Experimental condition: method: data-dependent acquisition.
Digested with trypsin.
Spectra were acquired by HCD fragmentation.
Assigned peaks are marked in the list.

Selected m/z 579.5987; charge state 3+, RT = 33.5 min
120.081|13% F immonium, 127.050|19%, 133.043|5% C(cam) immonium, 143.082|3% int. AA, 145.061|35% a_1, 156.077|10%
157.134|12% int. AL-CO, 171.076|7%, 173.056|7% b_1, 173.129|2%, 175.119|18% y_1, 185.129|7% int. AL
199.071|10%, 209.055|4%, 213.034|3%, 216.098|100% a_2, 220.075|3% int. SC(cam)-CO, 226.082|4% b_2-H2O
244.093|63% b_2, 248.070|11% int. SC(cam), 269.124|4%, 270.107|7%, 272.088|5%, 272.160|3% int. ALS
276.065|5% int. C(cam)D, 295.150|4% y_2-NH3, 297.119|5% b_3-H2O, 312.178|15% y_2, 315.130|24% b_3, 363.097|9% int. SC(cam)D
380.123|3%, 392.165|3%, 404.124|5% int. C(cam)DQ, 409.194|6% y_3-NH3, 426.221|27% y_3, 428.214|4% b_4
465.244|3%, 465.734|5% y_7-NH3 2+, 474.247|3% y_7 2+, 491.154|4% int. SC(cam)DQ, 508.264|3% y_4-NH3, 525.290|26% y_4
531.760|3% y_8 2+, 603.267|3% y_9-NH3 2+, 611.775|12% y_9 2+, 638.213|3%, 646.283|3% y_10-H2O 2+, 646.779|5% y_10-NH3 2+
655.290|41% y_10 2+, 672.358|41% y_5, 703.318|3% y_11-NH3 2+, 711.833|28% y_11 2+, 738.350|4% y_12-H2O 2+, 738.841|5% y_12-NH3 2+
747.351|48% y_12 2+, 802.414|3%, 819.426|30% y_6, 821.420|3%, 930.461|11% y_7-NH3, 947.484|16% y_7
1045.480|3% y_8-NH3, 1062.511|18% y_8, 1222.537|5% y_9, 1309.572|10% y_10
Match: (cam)-DAALSC(cam)DQFFVNHR
Match probability: 65%
Competing matches: D(cam)AALSC(cam)DQFFVNHR (20%)
Observed mass: 1735.774 Da